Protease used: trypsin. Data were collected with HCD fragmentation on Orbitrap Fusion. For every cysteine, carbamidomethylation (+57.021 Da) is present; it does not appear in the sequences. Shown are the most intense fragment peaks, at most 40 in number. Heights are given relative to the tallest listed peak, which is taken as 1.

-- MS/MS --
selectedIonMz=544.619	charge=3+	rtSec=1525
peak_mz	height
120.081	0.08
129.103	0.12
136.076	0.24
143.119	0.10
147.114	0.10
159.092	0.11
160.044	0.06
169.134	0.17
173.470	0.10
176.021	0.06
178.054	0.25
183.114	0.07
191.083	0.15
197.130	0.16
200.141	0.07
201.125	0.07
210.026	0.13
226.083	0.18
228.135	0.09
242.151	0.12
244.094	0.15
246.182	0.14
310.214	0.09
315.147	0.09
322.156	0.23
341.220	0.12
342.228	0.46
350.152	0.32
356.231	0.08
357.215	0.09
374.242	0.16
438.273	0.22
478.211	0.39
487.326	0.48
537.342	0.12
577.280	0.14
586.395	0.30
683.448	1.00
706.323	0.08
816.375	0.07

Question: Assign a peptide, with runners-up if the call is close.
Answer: YWQVENEPVIQVK
Est. probability: 0.99
Other candidates: none found

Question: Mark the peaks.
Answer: 129.103 -> y1-H2O | 136.076 -> imm. Y | 147.114 -> y1 | 159.092 -> imm. W | 169.134 -> internal PV-CO | 197.130 -> internal PV | 200.141 -> internal QV-CO | 226.083 -> internal EN-H2O | 228.135 -> internal QV | 242.151 -> internal IQ | 244.094 -> internal EN | 246.182 -> y2 | 310.214 -> internal PVI | 315.147 -> internal WQ | 322.156 -> a2 | 341.220 -> internal VIQ | 342.228 -> y6²⁺ | 350.152 -> b2 | 356.231 -> y3-H2O | 357.215 -> y3-NH3 | 374.242 -> y3 | 438.273 -> internal PVIQ | 478.211 -> b3 | 487.326 -> y4 | 537.342 -> internal PVIQV | 577.280 -> b4 | 586.395 -> y5 | 683.448 -> y6 | 706.323 -> b5

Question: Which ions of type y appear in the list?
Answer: y1, y2, y3, y4, y5 and y6.